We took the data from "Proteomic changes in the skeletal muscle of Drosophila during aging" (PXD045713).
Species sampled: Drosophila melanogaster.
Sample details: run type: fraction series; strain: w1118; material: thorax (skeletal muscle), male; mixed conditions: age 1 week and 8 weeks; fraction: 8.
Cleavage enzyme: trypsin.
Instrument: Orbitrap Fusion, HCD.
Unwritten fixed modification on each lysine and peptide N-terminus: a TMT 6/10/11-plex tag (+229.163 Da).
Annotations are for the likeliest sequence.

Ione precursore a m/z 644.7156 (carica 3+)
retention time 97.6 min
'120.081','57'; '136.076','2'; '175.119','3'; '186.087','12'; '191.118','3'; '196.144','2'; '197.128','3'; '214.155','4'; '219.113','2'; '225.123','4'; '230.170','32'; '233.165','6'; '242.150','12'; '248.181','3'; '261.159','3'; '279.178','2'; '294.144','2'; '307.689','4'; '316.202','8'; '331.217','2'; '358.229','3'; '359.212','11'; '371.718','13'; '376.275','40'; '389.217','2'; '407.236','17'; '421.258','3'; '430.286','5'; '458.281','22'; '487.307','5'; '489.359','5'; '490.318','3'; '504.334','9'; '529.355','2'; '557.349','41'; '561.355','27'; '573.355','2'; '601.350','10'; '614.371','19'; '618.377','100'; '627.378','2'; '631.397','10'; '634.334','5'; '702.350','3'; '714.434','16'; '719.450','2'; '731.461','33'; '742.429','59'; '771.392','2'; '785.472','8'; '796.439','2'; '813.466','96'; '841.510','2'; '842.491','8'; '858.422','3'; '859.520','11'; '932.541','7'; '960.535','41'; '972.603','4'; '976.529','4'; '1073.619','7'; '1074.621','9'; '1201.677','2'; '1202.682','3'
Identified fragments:
* 618.38 = y_4
* 813.47 = b_6
* 742.43 = b_5
* 120.08 = immonium F
* 960.54 = b_7
* 557.35 = b_3
* 376.28 = y_1
* 731.46 = y_5
* 230.17 = whole tag
* 561.36 = y_3
* 458.28 = b_2
* 614.37 = b_4
* 714.43 = y_5-NH3
* 242.15 = internal LQ
* 186.09 = internal GQ
* 359.21 = b_1
* 859.52 = y_6
* 601.35 = y_4-NH3
* 504.33 = y_2
* 1074.62 = b_8+i
* 842.49 = y_6-NH3
* 785.47 = a_6
* 932.54 = a_7
* 1073.62 = b_8
* 233.17 = internal FL-CO
* 430.29 = a_2
* 487.31 = y_2-NH3
* 214.16 = internal LQ-CO
* 972.60 = y_7
* 261.16 = internal FL
* 191.12 = internal AF-CO
* 1202.68 = b_9+i
* 331.22 = a_1
* 529.36 = a_3
* 796.44 = b_6-NH3
* 389.22 = internal FLQ
* 1201.68 = b_9
* 219.11 = internal AF
Peptide call: EVVGQAFLQLGGQK
Conf.: secure
Not ruled out: n/a
PTMs: only the fixed ones
Chemical formula: C82[13C]8H148N20[15N]2O24
Theoretical neutral mass: 1931.1246 Da
Precursor mass error: +0.2 ppm
Share of listed intensity explained: 87%
Backbone bonds with an ion: 13 of 13
Order not shown by the fragments: none
Apparently also in the isolation window: QVGSIFDVSHMLQSR [z=3] - y_1 175.12, y_5 634.33, y_6 771.39, y_7 858.42, b_7 976.53